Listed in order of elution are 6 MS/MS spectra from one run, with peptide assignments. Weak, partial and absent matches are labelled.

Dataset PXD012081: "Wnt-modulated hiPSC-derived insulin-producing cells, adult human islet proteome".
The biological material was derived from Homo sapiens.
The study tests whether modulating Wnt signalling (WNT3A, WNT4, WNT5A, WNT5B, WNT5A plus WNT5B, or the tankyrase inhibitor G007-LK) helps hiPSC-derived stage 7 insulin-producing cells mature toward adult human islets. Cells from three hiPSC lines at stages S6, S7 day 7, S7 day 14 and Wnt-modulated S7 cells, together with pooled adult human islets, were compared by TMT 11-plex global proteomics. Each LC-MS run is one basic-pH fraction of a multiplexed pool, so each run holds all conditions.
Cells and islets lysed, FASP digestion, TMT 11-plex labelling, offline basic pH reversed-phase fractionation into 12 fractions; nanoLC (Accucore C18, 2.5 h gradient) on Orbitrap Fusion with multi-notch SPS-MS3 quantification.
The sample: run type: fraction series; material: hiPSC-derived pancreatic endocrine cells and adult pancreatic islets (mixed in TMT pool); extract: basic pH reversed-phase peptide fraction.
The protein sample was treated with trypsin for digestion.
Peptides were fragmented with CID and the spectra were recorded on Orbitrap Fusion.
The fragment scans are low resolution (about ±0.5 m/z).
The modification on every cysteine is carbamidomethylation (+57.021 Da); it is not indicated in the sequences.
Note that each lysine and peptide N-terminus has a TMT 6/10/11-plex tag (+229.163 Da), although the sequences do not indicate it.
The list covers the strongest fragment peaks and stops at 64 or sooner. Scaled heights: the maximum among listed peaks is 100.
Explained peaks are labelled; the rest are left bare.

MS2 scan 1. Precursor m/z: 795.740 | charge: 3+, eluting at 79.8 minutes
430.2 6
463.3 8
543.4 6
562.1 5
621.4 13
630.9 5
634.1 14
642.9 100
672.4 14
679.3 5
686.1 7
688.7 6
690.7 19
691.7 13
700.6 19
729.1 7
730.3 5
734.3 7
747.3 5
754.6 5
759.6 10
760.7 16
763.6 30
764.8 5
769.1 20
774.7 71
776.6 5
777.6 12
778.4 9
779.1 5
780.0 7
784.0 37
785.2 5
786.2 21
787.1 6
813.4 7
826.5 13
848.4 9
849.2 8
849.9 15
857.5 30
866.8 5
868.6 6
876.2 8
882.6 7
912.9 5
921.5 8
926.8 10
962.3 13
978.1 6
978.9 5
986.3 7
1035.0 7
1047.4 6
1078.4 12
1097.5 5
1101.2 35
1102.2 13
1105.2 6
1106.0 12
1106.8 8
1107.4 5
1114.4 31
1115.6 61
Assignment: unassigned

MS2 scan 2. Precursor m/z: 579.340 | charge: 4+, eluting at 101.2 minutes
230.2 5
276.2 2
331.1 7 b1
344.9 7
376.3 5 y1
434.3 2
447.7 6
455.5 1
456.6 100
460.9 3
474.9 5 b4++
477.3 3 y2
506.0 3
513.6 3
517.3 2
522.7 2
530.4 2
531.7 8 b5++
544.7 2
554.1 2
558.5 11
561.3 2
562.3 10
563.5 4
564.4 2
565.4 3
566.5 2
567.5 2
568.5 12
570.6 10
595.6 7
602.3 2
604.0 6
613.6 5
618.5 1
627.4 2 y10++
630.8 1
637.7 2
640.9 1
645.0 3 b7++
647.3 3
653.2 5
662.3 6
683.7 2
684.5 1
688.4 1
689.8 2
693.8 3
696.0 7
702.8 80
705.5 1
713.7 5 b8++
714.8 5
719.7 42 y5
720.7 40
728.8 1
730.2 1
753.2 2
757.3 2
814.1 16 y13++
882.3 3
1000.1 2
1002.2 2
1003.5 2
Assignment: TKPYIQVDIGGGQTK plus a sodium ion in place of a proton (+21.982 Da), site not determined
ID confidence: 90%
Taxon: Homo sapiens

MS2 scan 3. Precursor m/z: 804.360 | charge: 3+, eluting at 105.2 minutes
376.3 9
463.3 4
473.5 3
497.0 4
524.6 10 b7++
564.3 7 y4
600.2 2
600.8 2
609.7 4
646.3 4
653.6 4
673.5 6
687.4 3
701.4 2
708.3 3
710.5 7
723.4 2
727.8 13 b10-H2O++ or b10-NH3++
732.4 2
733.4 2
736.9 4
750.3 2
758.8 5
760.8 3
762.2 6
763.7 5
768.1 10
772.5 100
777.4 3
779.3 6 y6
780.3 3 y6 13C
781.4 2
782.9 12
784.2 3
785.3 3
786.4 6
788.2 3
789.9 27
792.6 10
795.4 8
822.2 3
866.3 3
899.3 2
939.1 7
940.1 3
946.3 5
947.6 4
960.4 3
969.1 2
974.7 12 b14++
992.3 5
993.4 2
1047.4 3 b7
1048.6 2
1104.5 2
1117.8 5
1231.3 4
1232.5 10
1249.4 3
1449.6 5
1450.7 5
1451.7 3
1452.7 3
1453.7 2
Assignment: LGLCCITCTYCSQTCQR picked at isotope +1
ID confidence: 85%
Mods: only the fixed ones
Taxon: Homo sapiens

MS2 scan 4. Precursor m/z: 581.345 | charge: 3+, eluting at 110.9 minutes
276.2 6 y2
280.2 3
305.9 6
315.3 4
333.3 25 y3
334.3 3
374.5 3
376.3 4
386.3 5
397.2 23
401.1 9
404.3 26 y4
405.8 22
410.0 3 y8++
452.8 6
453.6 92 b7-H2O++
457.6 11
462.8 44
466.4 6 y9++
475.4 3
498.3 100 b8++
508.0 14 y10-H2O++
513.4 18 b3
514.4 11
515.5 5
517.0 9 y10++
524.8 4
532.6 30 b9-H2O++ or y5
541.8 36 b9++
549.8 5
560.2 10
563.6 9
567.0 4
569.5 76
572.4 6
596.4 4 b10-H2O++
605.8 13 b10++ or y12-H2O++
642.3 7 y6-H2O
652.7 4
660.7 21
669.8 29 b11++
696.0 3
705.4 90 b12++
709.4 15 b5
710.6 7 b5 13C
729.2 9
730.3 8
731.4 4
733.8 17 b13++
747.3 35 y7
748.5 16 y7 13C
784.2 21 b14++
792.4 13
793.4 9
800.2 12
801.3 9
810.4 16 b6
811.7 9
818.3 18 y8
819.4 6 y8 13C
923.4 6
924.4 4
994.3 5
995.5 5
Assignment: LAVPVTLASQQAGTR picked at isotope +1
ID confidence: 99%
Mods: only the fixed ones
Taxon: Homo sapiens

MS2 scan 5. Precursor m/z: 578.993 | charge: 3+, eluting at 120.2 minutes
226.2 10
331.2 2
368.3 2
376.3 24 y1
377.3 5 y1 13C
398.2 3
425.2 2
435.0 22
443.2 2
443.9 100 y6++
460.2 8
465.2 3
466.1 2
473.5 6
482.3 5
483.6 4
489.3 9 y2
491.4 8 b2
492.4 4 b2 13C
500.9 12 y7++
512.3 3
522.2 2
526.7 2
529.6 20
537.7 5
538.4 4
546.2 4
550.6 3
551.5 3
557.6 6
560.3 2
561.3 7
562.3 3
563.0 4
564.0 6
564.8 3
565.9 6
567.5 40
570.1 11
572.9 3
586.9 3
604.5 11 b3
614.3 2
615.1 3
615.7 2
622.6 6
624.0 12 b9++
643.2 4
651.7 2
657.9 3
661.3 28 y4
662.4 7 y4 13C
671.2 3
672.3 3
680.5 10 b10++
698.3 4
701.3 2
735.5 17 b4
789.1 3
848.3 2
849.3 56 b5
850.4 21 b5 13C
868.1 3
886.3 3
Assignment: NFLMNPQN[Deamidated]GLK
ID confidence: 99%
Mods: deamidation on N8
Taxon: Homo sapiens

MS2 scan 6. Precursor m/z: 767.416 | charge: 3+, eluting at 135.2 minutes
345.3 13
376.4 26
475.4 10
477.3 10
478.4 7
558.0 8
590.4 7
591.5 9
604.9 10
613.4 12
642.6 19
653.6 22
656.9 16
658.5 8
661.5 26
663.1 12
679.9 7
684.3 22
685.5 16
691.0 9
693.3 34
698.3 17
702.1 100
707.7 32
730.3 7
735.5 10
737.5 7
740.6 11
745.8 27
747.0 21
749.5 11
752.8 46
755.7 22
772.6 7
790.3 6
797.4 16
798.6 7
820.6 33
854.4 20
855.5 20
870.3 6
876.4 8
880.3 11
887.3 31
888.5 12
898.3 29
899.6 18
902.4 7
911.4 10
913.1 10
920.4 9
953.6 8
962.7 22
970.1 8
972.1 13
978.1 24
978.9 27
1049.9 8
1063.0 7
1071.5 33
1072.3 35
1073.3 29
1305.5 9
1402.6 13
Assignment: no reliable match